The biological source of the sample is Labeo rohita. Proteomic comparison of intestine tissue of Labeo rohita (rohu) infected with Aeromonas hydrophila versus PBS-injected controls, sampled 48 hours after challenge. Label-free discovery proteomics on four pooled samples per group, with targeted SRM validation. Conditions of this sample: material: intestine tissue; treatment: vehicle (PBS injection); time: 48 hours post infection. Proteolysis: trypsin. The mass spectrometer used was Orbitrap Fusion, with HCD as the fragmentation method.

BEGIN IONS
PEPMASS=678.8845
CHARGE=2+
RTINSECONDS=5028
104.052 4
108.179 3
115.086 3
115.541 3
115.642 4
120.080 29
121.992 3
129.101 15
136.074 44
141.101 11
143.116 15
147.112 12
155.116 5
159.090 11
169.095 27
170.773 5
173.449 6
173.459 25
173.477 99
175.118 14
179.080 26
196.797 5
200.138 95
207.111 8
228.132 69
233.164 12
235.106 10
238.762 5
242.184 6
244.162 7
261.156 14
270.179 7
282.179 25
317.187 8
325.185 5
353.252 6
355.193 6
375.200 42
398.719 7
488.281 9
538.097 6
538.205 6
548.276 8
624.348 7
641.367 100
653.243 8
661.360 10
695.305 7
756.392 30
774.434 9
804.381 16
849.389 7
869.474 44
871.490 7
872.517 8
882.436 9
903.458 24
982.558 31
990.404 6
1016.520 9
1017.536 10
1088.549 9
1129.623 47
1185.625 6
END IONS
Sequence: [Carbamidomethyl]-GLFIIDPNGVVR (0.70)
Measured neutral mass: 1355.754 Da
What each peak is: 175.118 y(1), 641.367 y(6), 756.392 y(7), 869.474 y(8), 982.558 y(9), 1129.623 y(10), 228.132 b(2), 375.200 b(3), 488.281 b(4), 200.138 a(2), 233.164 int(LF-28), 261.156 int(LF), 120.080 immonium F